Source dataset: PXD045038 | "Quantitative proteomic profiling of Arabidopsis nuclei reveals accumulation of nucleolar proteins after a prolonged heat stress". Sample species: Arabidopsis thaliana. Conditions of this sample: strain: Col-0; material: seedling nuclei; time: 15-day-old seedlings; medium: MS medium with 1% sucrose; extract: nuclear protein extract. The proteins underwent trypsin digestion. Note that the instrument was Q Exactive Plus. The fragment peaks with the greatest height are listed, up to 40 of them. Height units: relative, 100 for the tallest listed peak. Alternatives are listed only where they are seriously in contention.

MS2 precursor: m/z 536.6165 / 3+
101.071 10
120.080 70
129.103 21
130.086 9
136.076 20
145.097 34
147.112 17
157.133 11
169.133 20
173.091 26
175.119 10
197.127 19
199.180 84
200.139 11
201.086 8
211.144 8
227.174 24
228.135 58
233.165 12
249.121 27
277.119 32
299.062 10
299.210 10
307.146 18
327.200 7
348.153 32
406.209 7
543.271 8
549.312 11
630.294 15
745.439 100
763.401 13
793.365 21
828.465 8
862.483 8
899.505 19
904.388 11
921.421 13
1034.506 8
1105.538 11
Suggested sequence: LLFEALQYSHVC[+57.0215]K
Assignment confidence: near certain, 99%
Competing matches: none found
Modifications: carbamidomethylation on C12
Monoisotopic mass: 1606.8177 Da
Error: +6.2 ppm
Matched intensity: 46%
Cleavages seen: 10 of 12
Stretches of unproven order: F3-E4
Identified fragments:
mz,ion
101.07,imm. Q
120.08,imm. F
129.10,y1-H2O
130.09,y1-NH3
136.08,imm. Y
147.11,y1
199.18,a2
227.17,b2
307.15,y2
348.15,int. FEA
406.21,y3
543.27,y4
630.29,y5
793.37,y6
904.39,y7-NH3
921.42,y7
1034.51,y8
1105.54,y9